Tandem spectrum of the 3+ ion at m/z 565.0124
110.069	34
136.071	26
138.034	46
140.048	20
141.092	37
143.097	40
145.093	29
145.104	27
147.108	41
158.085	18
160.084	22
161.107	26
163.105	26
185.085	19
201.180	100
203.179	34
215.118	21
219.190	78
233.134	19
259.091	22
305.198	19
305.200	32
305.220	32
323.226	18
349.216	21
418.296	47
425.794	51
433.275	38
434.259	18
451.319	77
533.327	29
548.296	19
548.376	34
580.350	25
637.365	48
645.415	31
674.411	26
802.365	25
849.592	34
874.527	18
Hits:
- (itraq8)-QFGIGGALPPK(itraq8): 99%
Modifications: an iTRAQ 8-plex tag on the N-terminus and an iTRAQ 8-plex tag on K11
Bonds covered: 6 of 10
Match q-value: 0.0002
Precursor neutral mass: 1692.015 Da
What each peak is: 451.319 (y1) | 637.365 (b3) | 433.275 (b1) | 548.376 (y2) | 645.415 (y3) | 580.350 (b2)

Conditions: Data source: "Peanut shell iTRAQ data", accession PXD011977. Organism(s): Arachis hypogaea. The sample: run type: fraction series; material: shell; extract: high-pH reversed-phase peptide fraction; itraq channels: mixed treatment conditions. Protease: trypsin. Acquisition was done on TripleTOF 5600.